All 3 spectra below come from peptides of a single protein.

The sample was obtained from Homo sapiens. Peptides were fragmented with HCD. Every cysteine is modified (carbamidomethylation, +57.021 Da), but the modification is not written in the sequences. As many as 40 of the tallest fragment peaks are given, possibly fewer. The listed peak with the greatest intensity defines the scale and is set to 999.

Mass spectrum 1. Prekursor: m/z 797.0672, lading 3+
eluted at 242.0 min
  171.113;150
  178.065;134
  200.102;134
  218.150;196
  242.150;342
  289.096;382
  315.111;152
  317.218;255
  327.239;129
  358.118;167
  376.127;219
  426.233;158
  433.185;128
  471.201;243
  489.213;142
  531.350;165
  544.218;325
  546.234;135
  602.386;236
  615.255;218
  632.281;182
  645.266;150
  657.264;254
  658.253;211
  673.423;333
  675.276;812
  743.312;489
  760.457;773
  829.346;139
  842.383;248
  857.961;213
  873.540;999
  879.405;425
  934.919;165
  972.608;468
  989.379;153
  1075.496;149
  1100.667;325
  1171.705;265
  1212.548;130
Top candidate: CQSLGEPGCTQAQVLSAATIVAK, probability 99%
Annotation:
  171.113;150 = internal-LG
  178.065;134 = n/a
  200.102;134 = internal-QA
  218.150;196 = y2
  242.150;342 = n/a
  289.096;382 = b2
  315.111;152 = internal-PGC
  317.218;255 = y3
  327.239;129 = n/a
  358.118;167 = b3-H2O
  376.127;219 = b3
  426.233;158 = n/a
  433.185;128 = n/a
  471.201;243 = b4-H2O
  489.213;142 = b4
  531.350;165 = y5
  544.218;325 = internal-PGCTQ
  546.234;135 = b5
  602.386;236 = y6
  615.255;218 = internal-PGCTQA
  632.281;182 = n/a
  645.266;150 = n/a
  657.264;254 = b6-H2O
  658.253;211 = b6-NH3
  673.423;333 = y7
  675.276;812 = b6
  743.312;489 = n/a
  760.457;773 = y8
  829.346;139 = b8
  842.383;248 = n/a
  857.961;213 = y17 2+
  873.540;999 = y9
  879.405;425 = n/a
  934.919;165 = n/a
  972.608;468 = y10
  989.379;153 = b9
  1075.496;149 = n/a
  1100.667;325 = y11
  1171.705;265 = y12
  1212.548;130 = n/a

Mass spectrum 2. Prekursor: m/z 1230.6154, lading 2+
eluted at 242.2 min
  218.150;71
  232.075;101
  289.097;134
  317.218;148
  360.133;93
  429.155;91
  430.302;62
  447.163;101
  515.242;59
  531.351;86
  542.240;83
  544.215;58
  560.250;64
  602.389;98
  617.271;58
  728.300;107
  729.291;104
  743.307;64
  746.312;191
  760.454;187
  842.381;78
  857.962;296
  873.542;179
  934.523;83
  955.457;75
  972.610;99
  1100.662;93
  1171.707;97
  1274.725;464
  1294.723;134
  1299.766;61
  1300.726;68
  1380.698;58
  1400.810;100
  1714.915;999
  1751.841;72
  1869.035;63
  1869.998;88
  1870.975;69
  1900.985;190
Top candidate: ACQSLGEPGCTQAQVLSAATIVAK, probability 99%
Annotation:
  218.150;71 = y2
  232.075;101 = b2
  289.097;134 = internal-CQ
  317.218;148 = y3
  360.133;93 = b3
  429.155;91 = b4-H2O
  430.302;62 = y4
  447.163;101 = b4
  515.242;59 = n/a
  531.351;86 = y5
  542.240;83 = b5-H2O
  544.215;58 = internal-PGCTQ
  560.250;64 = b5
  602.389;98 = y6
  617.271;58 = b6
  728.300;107 = b7-H2O
  729.291;104 = b7-NH3
  743.307;64 = n/a
  746.312;191 = b7
  760.454;187 = y8
  842.381;78 = n/a
  857.962;296 = y17 2+
  873.542;179 = y9
  934.523;83 = n/a
  955.457;75 = n/a
  972.610;99 = y10
  1100.662;93 = y11
  1171.707;97 = y12
  1274.725;464 = n/a
  1294.723;134 = n/a
  1299.766;61 = y13
  1300.726;68 = n/a
  1380.698;58 = n/a
  1400.810;100 = y14
  1714.915;999 = y17
  1751.841;72 = n/a
  1869.035;63 = n/a
  1869.998;88 = n/a
  1870.975;69 = n/a
  1900.985;190 = y19

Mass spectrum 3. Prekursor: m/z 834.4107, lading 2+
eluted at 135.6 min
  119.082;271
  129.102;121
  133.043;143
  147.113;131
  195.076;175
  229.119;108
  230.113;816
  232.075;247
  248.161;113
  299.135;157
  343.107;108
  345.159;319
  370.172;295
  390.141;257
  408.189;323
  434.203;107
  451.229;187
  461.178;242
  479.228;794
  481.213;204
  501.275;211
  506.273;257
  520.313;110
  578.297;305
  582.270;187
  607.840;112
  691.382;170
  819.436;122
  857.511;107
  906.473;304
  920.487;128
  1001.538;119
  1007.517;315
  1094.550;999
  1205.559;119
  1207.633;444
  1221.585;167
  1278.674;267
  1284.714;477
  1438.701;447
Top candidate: TQCALSTSQLVACTK, probability 99%
Annotation:
  119.082;271 = n/a
  129.102;121 = y1-H2O
  133.043;143 = imm C(cam)
  147.113;131 = y1
  195.076;175 = n/a
  229.119;108 = n/a
  230.113;816 = b2
  232.075;247 = internal-CA
  248.161;113 = y2
  299.135;157 = n/a
  343.107;108 = n/a
  345.159;319 = internal-CAL
  370.172;295 = n/a
  390.141;257 = b3
  408.189;323 = y3
  434.203;107 = n/a
  451.229;187 = n/a
  461.178;242 = b4
  479.228;794 = y4
  481.213;204 = n/a
  501.275;211 = n/a
  506.273;257 = n/a
  520.313;110 = n/a
  578.297;305 = y5
  582.270;187 = n/a
  607.840;112 = n/a
  691.382;170 = y6
  819.436;122 = y7
  857.511;107 = n/a
  906.473;304 = y8
  920.487;128 = n/a
  1001.538;119 = n/a
  1007.517;315 = y9
  1094.550;999 = y10
  1205.559;119 = n/a
  1207.633;444 = y11
  1221.585;167 = n/a
  1278.674;267 = y12
  1284.714;477 = n/a
  1438.701;447 = y13

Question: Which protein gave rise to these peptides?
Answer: Talin-1 (TLN1, Q9Y490).